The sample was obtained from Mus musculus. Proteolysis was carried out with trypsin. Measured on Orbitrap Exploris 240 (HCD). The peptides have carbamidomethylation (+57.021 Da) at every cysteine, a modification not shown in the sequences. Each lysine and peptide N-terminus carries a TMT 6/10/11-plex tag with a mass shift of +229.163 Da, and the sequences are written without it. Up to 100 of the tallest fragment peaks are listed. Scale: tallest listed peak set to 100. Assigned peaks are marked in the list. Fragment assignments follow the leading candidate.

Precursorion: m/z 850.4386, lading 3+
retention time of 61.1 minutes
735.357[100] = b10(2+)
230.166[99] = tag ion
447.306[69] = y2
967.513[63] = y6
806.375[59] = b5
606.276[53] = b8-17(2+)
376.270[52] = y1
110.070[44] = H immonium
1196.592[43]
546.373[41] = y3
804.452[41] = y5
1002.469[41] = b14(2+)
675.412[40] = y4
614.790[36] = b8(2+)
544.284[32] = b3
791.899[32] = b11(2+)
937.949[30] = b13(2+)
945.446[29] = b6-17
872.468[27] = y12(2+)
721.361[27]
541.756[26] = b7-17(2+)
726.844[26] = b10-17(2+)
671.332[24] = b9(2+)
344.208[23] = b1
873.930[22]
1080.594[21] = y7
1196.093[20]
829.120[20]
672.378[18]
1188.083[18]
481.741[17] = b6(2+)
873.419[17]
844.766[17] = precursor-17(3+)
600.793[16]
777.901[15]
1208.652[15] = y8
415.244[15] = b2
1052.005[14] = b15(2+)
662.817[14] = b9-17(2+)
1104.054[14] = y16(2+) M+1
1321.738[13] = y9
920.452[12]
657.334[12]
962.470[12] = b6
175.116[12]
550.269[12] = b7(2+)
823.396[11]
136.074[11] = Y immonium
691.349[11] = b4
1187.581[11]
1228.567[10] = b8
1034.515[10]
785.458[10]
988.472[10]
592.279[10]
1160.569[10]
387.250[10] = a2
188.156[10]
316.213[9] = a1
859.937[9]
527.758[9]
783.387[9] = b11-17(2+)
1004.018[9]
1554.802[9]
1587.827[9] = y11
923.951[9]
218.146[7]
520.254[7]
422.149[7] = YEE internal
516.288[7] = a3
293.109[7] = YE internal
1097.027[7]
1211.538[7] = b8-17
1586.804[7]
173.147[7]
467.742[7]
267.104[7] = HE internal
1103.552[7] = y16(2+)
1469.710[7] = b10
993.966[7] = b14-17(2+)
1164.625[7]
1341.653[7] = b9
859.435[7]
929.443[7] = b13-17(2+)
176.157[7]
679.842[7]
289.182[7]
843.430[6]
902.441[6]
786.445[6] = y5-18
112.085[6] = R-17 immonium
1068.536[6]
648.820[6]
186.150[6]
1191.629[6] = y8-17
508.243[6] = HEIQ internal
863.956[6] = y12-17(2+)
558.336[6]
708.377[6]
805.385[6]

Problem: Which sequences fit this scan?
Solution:
- NAEFDRHEIQIYEEVAK (99%)
Another precursor seems to contribute: VTQNLPM[Oxidation]KEGCTEVSLLR, charge 3, m/z 850.45; its peaks: 175.116 -> y1 | 558.336 -> b3 | 672.378 -> b4 | 785.458 -> b5 | 1034.515 -> y9